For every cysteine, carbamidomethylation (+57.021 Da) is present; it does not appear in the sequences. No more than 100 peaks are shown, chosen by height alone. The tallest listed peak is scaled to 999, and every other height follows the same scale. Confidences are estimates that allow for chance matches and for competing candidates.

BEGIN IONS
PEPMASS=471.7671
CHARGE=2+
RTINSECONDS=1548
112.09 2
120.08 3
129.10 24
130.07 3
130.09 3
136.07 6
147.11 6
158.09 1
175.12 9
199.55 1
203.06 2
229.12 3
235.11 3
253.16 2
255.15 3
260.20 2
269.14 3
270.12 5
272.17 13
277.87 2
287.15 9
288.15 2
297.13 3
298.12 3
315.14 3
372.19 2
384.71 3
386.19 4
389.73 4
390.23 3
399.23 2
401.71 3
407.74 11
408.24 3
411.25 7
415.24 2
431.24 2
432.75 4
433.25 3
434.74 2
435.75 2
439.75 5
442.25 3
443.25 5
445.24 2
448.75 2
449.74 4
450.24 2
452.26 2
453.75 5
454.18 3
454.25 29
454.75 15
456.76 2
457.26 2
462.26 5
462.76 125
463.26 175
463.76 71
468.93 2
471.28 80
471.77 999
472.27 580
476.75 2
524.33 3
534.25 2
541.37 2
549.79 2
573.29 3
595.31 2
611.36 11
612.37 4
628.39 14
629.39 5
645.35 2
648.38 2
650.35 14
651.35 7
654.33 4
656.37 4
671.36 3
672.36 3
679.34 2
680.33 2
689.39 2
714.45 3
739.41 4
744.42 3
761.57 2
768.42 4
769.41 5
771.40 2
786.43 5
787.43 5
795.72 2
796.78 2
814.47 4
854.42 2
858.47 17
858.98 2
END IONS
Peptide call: QWSLRPR [good, 90%]
PTMs: none
Theoretical neutral mass: 941.5195 Da
Precursor mass error: +0.1 ppm
Intensity explained: 85%
Backbone bonds with an ion: 5 of 6
Measured neutral mass: 941.520 Da
Order not fixed by the main ion series: L4-R5
Fragment ions:
p++ 471.77
p++ M+1 472.27
p-NH3++ 463.26
p-H2O++ 462.76
p-NH3++ M+1 463.76
y5 628.39
y2 272.17
y6++ 407.74
y5-NH3 611.36
y1 175.12
a2 287.15
y3-NH3 411.25
y5 M+1 629.39
b6 768.42
y6 814.47
y5-NH3 M+1 612.37
b5-NH3 654.33
b2 315.14
b5 671.36
b6++ 384.71
b2-NH3 298.12
y4-NH3 524.33
y2-NH3 255.15
y6++ M+1 408.24
b2-H2O 297.13
y4 541.37
y6-NH3++ 399.23
imm. R-NH3 112.09
a2 M+1 288.15
y1-NH3 158.09

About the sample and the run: Precursor fragmentation: HCD. Source: synthetic peptides.